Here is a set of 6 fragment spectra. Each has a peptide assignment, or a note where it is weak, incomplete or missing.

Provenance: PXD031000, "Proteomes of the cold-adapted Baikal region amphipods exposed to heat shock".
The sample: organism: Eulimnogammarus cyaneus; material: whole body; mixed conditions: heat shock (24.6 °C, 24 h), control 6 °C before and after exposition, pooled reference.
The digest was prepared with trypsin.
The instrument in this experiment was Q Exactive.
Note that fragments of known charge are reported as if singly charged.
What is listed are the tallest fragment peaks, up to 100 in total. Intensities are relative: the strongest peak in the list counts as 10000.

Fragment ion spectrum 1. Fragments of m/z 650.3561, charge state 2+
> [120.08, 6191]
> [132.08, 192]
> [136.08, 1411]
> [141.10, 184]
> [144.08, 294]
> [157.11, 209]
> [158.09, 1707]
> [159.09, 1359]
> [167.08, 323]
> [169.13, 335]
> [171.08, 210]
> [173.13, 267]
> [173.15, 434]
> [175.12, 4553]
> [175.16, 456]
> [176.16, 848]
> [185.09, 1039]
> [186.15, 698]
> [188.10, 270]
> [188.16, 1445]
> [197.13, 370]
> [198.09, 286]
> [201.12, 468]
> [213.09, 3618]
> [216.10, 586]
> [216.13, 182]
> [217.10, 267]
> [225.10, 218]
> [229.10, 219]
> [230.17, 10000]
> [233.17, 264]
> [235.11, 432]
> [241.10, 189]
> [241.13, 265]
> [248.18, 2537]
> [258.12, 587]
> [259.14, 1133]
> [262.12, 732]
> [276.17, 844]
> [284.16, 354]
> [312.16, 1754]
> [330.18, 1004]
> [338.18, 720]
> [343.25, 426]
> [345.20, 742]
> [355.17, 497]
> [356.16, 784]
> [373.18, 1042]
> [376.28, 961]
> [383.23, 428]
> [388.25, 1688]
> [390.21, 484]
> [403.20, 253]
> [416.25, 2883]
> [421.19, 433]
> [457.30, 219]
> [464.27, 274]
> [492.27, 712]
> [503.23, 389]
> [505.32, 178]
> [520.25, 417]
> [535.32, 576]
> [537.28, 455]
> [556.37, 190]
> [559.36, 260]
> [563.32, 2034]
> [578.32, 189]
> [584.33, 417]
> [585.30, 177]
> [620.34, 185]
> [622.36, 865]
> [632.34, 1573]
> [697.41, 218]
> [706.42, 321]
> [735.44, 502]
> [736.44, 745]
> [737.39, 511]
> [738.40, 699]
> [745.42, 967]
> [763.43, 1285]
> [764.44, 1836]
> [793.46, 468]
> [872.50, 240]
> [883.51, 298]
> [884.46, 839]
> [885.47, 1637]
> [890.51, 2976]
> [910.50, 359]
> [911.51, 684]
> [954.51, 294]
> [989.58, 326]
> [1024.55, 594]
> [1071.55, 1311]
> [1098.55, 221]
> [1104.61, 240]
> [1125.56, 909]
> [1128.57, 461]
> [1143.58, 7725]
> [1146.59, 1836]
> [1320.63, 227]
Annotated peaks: whole tag (230.17), immonium F (120.08), y1 (175.12), b1 (416.25), b2 (563.32), y1-NH3 (158.09), a1 (388.25), b3-H2O (632.34), immonium W (159.09), b4 (763.43), y2-NH3 (259.14), y3-NH3 (373.18), b4-H2O (745.42), a3 (622.36), y2 (276.17), y7 (884.46), b6 (1024.55), a2 (535.32), y6 (737.39), a4 (735.44), y3 (390.21), y4 (537.28), y4-NH3 (520.25), b5 (910.50), y1-H2O (157.11)
Candidate: [+229.1629]-WFSLFNTR - very high, 99%
Elemental formula: C60[13C]4H91N14[15N]O14
Precursor mass error: +0.2 ppm
Measured neutral mass: 1298.698 Da
Termini: one end was not made by the enzyme

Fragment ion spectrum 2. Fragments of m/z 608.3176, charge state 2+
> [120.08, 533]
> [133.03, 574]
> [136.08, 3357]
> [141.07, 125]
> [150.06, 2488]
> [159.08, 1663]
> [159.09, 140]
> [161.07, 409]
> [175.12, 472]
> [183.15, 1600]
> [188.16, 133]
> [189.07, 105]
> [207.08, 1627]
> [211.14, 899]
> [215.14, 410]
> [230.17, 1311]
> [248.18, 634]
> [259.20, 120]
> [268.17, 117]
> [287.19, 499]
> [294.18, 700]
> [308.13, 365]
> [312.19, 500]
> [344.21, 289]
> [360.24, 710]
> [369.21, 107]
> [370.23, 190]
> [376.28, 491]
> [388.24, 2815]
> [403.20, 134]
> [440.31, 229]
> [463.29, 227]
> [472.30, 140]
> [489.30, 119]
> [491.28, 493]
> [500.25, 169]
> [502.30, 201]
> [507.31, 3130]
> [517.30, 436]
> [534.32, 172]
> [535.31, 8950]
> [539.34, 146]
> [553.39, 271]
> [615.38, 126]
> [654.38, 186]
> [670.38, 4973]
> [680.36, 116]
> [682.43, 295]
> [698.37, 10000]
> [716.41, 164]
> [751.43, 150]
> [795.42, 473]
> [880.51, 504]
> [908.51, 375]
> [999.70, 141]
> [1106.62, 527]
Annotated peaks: b4 (698.37), b3 (535.31), a4 (670.38), immonium Y (136.08), a3 (507.31), b2 (388.24), y1 (150.06), int. TG (159.08), y2 (207.08), int. PL-CO (183.15), whole tag (230.17), int. PL (211.14), a2 (360.24), int. PLT-H2O (294.18), immonium F (120.08), a6 (880.51), int. PLT (312.19), b1 (287.19), b5 (795.42), b3-H2O (517.30), int. LT (215.14), b6 (908.51), y3 (308.13), b2-H2O (370.23), y5-H2O (500.25), y4-H2O (403.20), int. TG-H2O (141.07), a1 (259.20), b4-H2O (680.36), int. PLTG (369.21), y2-H2O (189.07)
Candidate: [+229.1629]-GTFYPLTGM - very high, 99%
Elemental formula: C54[13C]4H87N10[15N]O15S
Precursor mass error: -0.2 ppm
Measured neutral mass: 1214.621 Da
Termini: one end was not made by the enzyme

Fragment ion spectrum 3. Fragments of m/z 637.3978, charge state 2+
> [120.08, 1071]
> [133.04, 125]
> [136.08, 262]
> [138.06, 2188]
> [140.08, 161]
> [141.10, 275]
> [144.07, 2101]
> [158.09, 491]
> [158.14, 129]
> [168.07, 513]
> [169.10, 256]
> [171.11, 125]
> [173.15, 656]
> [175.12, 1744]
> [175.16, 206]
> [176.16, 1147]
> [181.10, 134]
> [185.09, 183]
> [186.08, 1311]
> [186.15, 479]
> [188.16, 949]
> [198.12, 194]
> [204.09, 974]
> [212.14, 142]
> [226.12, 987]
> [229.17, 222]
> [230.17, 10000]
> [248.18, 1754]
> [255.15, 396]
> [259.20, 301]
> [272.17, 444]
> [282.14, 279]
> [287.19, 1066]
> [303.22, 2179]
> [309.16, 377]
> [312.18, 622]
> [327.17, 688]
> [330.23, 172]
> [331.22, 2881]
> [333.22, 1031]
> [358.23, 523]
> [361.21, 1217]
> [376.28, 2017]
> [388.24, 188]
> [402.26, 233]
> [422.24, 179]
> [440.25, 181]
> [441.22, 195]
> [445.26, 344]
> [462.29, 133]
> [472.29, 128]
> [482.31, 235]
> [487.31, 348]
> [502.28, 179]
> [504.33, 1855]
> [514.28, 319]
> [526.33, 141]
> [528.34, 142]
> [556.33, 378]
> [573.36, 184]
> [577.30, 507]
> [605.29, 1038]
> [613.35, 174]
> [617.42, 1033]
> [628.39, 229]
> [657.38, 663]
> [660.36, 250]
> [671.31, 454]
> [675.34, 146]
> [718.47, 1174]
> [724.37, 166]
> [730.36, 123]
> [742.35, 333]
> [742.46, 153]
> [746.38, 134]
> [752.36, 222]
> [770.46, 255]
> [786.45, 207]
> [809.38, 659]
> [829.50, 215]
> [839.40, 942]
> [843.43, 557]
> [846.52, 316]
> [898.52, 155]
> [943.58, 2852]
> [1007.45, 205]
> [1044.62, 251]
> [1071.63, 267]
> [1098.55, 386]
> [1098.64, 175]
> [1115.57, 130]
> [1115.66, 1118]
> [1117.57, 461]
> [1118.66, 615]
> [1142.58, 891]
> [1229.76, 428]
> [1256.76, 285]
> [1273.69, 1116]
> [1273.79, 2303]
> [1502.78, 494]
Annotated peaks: whole tag (230.17), b1 (331.22), y6 (943.58), parent (1273.79), a1 (303.22), y1 (376.28), y2 (504.33), y4 (718.47), y3 (617.42), int. PQT (327.17), b4 (657.38), b3 (556.33), int. PQT-H2O (309.16), y2-NH3 (487.31), y5 (846.52), b5 (770.46), parent-H2O++ (628.39), y5-NH3 (829.50), int. PQTI (440.25), b6 (898.52), a5 (742.46), a3 (528.34), y6++ (472.29)
Candidate: [+229.1629]-TPQTIQK[+229.1629] - very high, 99%
Elemental formula: C51[13C]8H102N12[15N]2O16
Precursor mass error: +0.2 ppm
Measured neutral mass: 1272.781 Da

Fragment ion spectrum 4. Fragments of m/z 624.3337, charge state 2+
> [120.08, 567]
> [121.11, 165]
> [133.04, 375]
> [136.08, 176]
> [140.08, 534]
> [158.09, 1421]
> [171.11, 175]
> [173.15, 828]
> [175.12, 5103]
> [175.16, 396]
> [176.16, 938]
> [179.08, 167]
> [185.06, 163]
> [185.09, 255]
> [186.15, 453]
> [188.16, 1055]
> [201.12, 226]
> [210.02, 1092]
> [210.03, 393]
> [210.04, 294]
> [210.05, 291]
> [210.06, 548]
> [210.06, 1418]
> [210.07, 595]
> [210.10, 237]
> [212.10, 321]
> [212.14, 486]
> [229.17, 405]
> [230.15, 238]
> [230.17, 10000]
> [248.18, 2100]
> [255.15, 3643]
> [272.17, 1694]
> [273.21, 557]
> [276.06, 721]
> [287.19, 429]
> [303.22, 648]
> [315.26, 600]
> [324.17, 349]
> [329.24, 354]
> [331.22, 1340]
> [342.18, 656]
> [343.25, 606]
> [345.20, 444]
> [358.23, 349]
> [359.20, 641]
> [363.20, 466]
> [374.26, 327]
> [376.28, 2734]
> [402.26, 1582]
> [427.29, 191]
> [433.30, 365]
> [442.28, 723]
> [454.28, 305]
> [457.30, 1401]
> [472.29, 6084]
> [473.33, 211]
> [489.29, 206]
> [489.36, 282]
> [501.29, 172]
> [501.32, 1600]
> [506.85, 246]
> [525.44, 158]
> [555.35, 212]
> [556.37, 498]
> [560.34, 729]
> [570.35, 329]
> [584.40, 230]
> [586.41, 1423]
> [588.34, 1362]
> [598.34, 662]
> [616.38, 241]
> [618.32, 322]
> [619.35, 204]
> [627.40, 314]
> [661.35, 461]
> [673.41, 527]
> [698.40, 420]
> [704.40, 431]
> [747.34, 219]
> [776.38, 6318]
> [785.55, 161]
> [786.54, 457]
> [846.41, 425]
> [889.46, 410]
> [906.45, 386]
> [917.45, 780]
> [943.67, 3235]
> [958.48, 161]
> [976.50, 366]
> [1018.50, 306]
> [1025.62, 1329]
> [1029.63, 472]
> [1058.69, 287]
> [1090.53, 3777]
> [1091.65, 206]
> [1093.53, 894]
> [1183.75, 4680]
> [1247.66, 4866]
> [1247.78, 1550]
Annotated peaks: whole tag (230.17), b5 (776.38), y4 (472.29), y1 (175.12), parent (1247.66), y2-NH3 (255.15), y2 (272.17), b3 (501.32), b2 (402.26), y1-NH3 (158.09), b1 (331.22), y8 (917.45), y3-NH3 (342.18), a1 (303.22), y3 (359.20), b4 (661.35), y7 (846.41), b6 (889.46), immonium C(cam) (133.04), b7 (976.50), a2 (374.26), y4-H2O (454.28), y6 (747.34), a3 (473.33), b7-H2O (958.48)
Candidate: [+229.1629]-TAVC[+57.0215]DISPR - moderate, 75%
Measured neutral mass: 1246.653 Da

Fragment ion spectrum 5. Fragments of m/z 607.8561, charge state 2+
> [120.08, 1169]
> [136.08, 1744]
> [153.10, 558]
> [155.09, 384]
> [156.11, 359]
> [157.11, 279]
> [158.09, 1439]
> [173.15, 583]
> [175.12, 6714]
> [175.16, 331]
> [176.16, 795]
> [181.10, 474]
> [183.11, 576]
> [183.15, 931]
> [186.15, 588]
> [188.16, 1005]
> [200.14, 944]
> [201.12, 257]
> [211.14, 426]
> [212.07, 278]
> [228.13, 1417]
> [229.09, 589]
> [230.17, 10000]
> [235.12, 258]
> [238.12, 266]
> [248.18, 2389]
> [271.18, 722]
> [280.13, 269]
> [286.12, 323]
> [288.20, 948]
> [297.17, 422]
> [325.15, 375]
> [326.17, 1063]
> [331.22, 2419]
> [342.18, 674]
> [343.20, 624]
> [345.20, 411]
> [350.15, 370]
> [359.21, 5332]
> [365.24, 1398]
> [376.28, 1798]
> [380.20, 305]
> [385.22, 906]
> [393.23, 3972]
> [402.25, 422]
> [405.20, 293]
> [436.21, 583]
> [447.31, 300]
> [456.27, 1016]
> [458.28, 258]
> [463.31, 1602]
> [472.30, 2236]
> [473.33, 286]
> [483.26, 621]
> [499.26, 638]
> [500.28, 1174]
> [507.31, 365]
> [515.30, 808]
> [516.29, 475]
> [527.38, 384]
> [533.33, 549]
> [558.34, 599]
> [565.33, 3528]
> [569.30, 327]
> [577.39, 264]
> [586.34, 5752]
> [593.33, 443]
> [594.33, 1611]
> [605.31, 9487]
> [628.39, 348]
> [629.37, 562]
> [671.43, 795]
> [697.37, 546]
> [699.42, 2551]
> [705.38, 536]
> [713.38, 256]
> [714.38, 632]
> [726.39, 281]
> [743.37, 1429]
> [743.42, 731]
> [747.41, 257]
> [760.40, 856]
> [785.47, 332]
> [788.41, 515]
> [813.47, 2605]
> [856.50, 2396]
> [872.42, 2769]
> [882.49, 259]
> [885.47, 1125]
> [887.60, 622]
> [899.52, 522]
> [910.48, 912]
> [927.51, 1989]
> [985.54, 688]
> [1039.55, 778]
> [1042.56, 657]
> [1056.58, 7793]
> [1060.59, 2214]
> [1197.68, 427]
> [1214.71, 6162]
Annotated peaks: whole tag (230.17), y1 (175.12), parent (1214.71), b3 (586.34), b1 (359.21), b5 (813.47), b4 (699.42), a1 (331.22), y7 (856.50), b2 (472.30), b6 (927.51), y1-NH3 (158.09), y2 (288.20), b6-NH3 (910.48), y3-NH3 (385.22), a4 (671.43), y6 (743.42), y2-NH3 (271.18), int. NLN (342.18), y4-NH3 (499.26), a3 (558.34), y5 (629.37), a6 (899.52), y4 (516.29), y3 (402.25), a5 (785.47), y6-NH3 (726.39), y1-H2O (157.11)
Candidate: [+229.1629]-ELNLNNIR - very high, 99%
Elemental formula: C49[13C]4H92N15[15N]O16
Precursor mass error: -0.4 ppm
Measured neutral mass: 1213.698 Da

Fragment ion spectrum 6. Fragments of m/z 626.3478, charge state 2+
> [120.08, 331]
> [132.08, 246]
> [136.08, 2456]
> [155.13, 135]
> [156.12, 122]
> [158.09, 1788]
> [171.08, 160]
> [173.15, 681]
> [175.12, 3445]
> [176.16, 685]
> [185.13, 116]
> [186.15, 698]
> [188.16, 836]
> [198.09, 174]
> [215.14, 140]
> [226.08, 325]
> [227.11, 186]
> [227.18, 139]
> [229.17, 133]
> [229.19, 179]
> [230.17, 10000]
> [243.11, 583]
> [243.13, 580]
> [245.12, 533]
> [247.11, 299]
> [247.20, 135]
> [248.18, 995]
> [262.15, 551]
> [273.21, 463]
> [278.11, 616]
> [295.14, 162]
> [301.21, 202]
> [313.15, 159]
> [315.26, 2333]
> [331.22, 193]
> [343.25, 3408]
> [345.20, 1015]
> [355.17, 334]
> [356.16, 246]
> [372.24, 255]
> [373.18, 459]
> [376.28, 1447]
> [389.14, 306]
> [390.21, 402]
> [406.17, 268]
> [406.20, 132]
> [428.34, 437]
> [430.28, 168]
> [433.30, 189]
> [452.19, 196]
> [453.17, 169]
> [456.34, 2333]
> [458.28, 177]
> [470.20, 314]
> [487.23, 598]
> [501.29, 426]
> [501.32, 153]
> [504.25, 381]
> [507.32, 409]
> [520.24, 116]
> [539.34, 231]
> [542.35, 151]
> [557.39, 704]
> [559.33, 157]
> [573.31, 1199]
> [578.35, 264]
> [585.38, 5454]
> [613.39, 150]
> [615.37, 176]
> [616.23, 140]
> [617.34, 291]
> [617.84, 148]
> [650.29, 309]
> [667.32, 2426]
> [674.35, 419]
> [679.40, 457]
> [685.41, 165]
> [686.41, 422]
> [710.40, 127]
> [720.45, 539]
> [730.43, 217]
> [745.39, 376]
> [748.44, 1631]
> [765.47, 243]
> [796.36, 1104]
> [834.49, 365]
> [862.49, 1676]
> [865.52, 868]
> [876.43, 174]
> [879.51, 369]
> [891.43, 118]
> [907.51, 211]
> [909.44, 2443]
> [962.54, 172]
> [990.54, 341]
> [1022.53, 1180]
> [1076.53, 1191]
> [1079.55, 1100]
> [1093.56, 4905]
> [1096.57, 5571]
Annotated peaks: whole tag (230.17), y1 (376.28), b3 (573.31), b1 (345.20), y4 (679.40), b4 (674.35), y2 (507.32), b5 (745.39), parent-H2O++ (617.34), y3 (578.35), y6 (907.51), b2 (458.28), b6 (876.43), a2 (430.28), parent-NH3++ (617.84)
Candidate: [+229.1629]-DIDTAMK[+229.1629] - moderate, 70%
Measured neutral mass: 1250.681 Da